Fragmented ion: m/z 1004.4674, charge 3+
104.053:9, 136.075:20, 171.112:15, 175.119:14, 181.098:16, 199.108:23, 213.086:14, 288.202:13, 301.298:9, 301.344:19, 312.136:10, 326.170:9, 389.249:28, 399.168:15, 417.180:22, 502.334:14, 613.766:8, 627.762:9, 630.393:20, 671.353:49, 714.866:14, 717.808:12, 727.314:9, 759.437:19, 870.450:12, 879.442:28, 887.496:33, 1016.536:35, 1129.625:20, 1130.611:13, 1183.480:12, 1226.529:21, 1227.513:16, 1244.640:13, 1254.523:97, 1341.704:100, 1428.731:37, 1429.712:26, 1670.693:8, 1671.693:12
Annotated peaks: M immonium (104.053) | Y immonium (136.075) | int. PT-CO (171.112) | y1 (175.119) | int. PT-H2O (181.098) | int. PT (199.108) | int. PD (213.086) | y2 (288.202) | int. PDL (326.170) | y3 (389.249) | int. PTMS (417.180) | y4 (502.334) | b12++ (627.762) | y5 (630.393) | y11++ (671.353) | y12++ (714.866) | b14-H2O++ (717.808) | y6 (759.437) | y15++ (879.442) | y7 (887.496) | y8 (1016.536) | y9 (1129.625) | b11 (1183.480) | a12 (1226.529) | y10 (1244.640) | b12 (1254.523) | y11 (1341.704) | y12 (1428.731) | b16 (1670.693) | b16 M+1 (1671.693)
Best match: YSEDSRETTGGAPTMSPDLEQEQLTIR (prob. 99%)
Modified residues: none; Formula: C124H199N35O50S; Calculated mass: 3010.3826 Da; Share of listed intensity explained: 84%; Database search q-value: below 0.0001; Precursor neutral mass: 3010.380 Da; Residues the ladder does not order: Y1-G11, P13-M15

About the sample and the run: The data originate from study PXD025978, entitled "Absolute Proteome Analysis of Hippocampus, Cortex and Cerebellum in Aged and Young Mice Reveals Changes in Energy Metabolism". Organism: Mus musculus. Sample details: strain: C57BL/10J; extract: SDS lysate, MED FASP LysC and trypsin digest. The proteins had been digested by trypsin. The spectra come from Q Exactive HF, and fragmentation was by HCD.